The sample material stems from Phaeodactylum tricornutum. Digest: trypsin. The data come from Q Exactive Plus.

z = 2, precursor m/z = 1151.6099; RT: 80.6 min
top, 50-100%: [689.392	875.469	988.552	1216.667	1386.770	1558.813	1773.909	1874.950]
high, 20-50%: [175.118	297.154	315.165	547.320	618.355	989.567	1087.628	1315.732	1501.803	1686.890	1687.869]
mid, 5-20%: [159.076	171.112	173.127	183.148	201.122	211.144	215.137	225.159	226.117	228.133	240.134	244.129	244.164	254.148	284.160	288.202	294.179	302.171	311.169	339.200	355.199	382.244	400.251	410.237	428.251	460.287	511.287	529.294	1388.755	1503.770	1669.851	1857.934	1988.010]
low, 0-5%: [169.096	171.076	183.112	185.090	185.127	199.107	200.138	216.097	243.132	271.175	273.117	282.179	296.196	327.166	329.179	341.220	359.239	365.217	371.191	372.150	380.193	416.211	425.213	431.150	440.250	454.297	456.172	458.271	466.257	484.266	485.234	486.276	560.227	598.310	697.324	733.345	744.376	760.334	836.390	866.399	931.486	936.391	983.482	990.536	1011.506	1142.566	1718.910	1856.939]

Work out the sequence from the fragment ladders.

With a charge of 2+, the precursor at m/z 1151.6099 amounts to 2301.205 Da as a neutral molecule.

With water plus a proton (19.018) as the starting point, the y ladder from the C-terminus reads:
y1 175.118: +156.100 = R
y2 288.202: +113.084 = L/I
y3 359.239: +71.037 = A
y4 460.287: +101.048 = T
y5 547.320: +87.033 = S
y6 618.355: +71.035 = A
y7 689.392: +71.037 = A
y8 875.469: +186.077 = W
y9 988.552: +113.083 = L/I
y10 1087.628: +99.076 = V
y11 1216.667: +129.039 = E
y12 1315.732: +99.065 = V
y13 1386.770: +71.038 = A
y14 1501.803: +115.033 = D
y15 1558.813: +57.010 = G
y16 1686.890: +128.077 = Q
y17 1773.909: +87.019 = S
y18 1874.950: +101.041 = T
Subtracting the last y ion from MH+: 427.26 = a gap that this step does not resolve

We read the b series from the N-terminus, starting from a proton (1.007):
b 228.133: +227.126 = a gap that could be A + R, or L/I + N, or Q + V
b 315.165: +87.032 = S
b 428.251: +113.086 = L/I
b 529.294: +101.043 = T

Sequence with mass gaps: (227.126 Da)SLTSQGDAVEVLWAASTALR. L is written for L/I.

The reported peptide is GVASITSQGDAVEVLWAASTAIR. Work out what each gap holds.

GVA accounts for the 227.126 gap (calc. 227.127).
Peptide mass: 2301.196 Da (calculated).

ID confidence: 99%
Peaks accounted for:
159.076,int(AS)
171.112,int(VA)
173.127,int(SI-CO)
175.118,y1+
183.112,int(SI-H2O)
185.127,int(AI)
200.138,a3+
201.122,int(SI)
215.137,int(IT)
216.097,int(SQ)
228.133,b3+
271.175,y2-NH3+
273.117,int(SQG)
284.160,int(SIT-H2O)
288.202,y2+
297.154,b4-H2O+
302.171,int(SIT)
315.165,b4+
359.239,y3+
372.150,int(QGDA)
400.251,a5+
410.237,b5-H2O+
428.251,b5+
460.287,y4+
511.287,b6-H2O+
529.294,b6+
547.320,y5+
598.310,b7-H2O+
618.355,y6+
689.392,y7+
875.469,y8+
988.552,y9+
1087.628,y10+
1216.667,y11+
1315.732,y12+
1386.770,y13+
1501.803,y14+
1558.813,y15+
1669.851,y16-NH3+
1686.890,y16+
1773.909,y17+
1856.939,y18-H2O+
1857.934,y18-NH3+
1874.950,y18+